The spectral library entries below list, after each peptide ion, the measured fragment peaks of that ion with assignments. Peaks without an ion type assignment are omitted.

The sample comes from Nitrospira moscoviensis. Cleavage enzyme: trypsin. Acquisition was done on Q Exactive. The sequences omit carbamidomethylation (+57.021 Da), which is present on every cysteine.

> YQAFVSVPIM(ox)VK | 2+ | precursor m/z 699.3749
101.071,"13" Imm-Q
104.053,"10" Imm-M
120.080,"32" Imm-F
129.102,"37" y1-H2O
130.086,"11" y1-NH3
136.075,"100" Imm-Y
147.112,"15" y1
275.102,"9" b2-NH3
292.127,"51" b2
347.169,"6" QAF internal
358.177,"9" PIM(ox) internal
363.166,"20" b3
393.215,"7" y3
457.247,"14" VPIM(ox) internal
539.354,"26" y5-CH4SO
603.351,"33" y5
789.452,"10" y7
P(correct): 99%

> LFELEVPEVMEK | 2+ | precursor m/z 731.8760
102.055,"6" Imm-E
120.080,"75" Imm-F
129.102,"6" y1-H2O
130.085,"3" y1-NH3
147.112,"7" y1
197.128,"8" VP internal
199.106,"3" PE-CO internal
201.122,"2" EV-CO internal
203.120,"1" VM-CO internal
215.138,"11" EL-CO internal
225.122,"9" EL-H2O internal
227.101,"26" PE internal
229.117,"4" EV internal
231.114,"2" VM internal
233.163,"100" a2
243.132,"19" EL internal
249.121,"8" FE-CO internal
258.144,"6" y2-H2O
261.088,"3" ME internal
261.158,"59" b2
276.154,"7" y2
277.117,"21" FE internal
308.157,"1" EVP-H2O internal
324.191,"2" LEV-H2O internal
326.169,"39" EVP internal
342.200,"4" LEV internal
354.163,"8" ELE-H2O internal
360.155,"3" EVM internal
362.205,"2" a3
366.682,"2" y6++
372.175,"11" ELE internal
390.200,"27" b3
407.193,"24" y3
425.237,"6" VPEV internal
455.213,"3" EVPE internal
457.209,"10" PEVM internal
475.292,"1" a4
503.284,"3" b4
506.261,"20" y4
519.242,"6" FELE internal
586.249,"14" PEVME internal
635.302,"3" y5
714.339,"3" y6-H2O
813.417,"1" y7-H2O
831.423,"21" y7
942.453,"4" y8-H2O
960.464,"12" y8
1073.550,"12" y9
1202.589,"8" y10
P(correct): 99%

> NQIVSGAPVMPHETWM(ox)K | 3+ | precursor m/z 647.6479
141.101,"3" AP-CO internal
145.060,"12" SG internal
147.112,"7" y1
159.091,"4" Imm-W
169.097,"4" AP internal
169.133,"25" PV-CO internal
185.164,"13" IV-CO internal
187.106,"7" VS internal
197.128,"43" PV internal
198.084,"3" SGA-H2O internal
207.123,"4" PH-CO internal
213.157,"6" IV internal
214.154,"5" QI-CO internal
216.097,"9" SGA internal
225.097,"5" b2-H2O
226.081,"44" b2-NH3
226.116,"21" GAP internal
235.118,"7" PH internal
242.148,"3" QI internal
243.107,"100" b2
244.129,"10" VSG internal
294.145,"6" y2
313.150,"4" SGAP internal
315.165,"9" VSGA internal
328.169,"9" PVM internal
338.181,"3" b3-H2O
339.165,"13" b3-NH3
356.191,"35" b3
364.163,"4" PHE internal
424.191,"6" y6++
438.234,"3" b4-NH3
472.717,"7" y7++
480.227,"3" y3
517.277,"4" y4-CH4SO
538.239,"6" y8++
581.280,"6" y4
604.299,"8" y10-CH4SO++
636.296,"14" y10++
710.314,"6" y5
783.376,"5" y6-CH4SO
847.371,"6" y6
880.424,"28" y7-CH4SO
944.423,"38" y7
1011.473,"9" y8-CH4SO
1057.470,"3" y8-H2O
1075.460,"7" y8
1207.591,"16" y10-CH4SO
1271.590,"12" y10
P(correct): 99%

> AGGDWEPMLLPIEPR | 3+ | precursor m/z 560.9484
129.065,"14" b2
159.090,"37" Imm-W
175.118,"58" y1
255.144,"19" y2-NH3
272.171,"63" y2
306.178,"38" y5++
342.182,"13" PML internal
401.212,"22" y3
514.301,"16" y4
611.348,"100" y5
1065.612,"21" y9
P(correct): 99%